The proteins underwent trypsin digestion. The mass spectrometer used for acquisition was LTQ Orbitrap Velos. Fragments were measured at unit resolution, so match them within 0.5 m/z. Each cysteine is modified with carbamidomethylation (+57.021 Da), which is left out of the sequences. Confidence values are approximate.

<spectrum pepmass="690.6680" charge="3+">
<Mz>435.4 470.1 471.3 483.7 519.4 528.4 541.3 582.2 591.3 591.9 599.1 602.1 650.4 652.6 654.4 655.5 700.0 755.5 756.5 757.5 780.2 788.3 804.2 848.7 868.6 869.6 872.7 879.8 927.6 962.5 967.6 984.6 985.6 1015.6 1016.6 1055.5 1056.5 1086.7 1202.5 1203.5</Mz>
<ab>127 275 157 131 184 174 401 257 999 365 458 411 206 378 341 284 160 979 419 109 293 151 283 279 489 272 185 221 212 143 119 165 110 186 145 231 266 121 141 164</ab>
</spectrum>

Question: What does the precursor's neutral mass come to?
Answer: The value is 2068.982 Da, the product of (m/z − 1.00728) and 3.

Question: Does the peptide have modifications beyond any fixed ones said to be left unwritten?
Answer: No modifications to list.

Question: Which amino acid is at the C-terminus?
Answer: The residue is lysine (K).

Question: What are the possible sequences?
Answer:
  DTASHNASAEAFLTLAHADK	0.99

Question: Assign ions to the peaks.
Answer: y4+ (470.1), y5+ (541.3), y6+ (654.4), y7+ (755.5), y8+ (868.6), y9+ (1015.6), y10+ (1086.7), y15++ (780.2), y16++ (848.7), y18++ (927.6), y19+++ (652.6), b10+ (984.6), b11+ (1055.5), b11++ (528.4), b12+ (1202.5), b12++ (602.1), b19++ (962.5), b10-H2O++ (483.7), b11-H2O++ (519.4), b14-H2O++ (700.0), y7+ isotope (756.5), b10+ isotope (985.6), y9+ isotope (1016.6)

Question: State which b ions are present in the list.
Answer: b10, b11, b12 and b19.

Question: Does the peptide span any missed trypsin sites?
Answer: None present.

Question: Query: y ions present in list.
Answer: y4, y5, y6, y7, y8, y9, y10, y15, y16, y18 and y19.

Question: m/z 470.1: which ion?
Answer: m/z: 470.1 | Ion: y4+ | Description: the last 4 residues (HADK), charge 1+